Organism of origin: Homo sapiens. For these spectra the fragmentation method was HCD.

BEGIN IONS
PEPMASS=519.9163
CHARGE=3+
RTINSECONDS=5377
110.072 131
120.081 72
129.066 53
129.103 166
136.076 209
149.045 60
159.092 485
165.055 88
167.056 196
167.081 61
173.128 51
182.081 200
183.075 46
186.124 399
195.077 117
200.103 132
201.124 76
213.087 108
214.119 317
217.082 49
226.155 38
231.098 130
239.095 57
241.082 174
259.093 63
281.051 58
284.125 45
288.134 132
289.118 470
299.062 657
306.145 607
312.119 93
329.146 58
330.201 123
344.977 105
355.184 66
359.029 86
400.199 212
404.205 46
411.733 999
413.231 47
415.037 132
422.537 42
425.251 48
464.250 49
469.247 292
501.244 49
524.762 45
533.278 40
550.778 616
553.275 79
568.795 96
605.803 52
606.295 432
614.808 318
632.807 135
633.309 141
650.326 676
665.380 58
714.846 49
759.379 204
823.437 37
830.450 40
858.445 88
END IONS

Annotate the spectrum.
[(182.081, "y1"), (553.275, "y5"), (411.733, "y7(2+)"), (469.247, "y8(2+)"), (550.778, "y9(2+)"), (614.808, "y10(2+)"), (650.326, "y11(2+)"), (714.846, "y12(2+)"), (259.093, "b2"), (605.803, "y10-H2O(2+)"), (606.295, "y10-NH3(2+)"), (241.082, "b2-H2O"), (312.119, "b3-H2O"), (231.098, "a2"), (129.066, "internal GA"), (200.103, "internal AQ"), (329.146, "internal EAQ"), (136.076, "immonium Y")]

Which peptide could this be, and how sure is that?
EEAQYDLRGARSY, probability 99%

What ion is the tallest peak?
Assignment for m/z 411.733: y7(2+), i.e. the last 7 residues (LRGARSY), charge 2+.

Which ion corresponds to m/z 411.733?
What appears at m/z 411.733 is y7(2+), namely the last 7 residues (LRGARSY), charge 2+.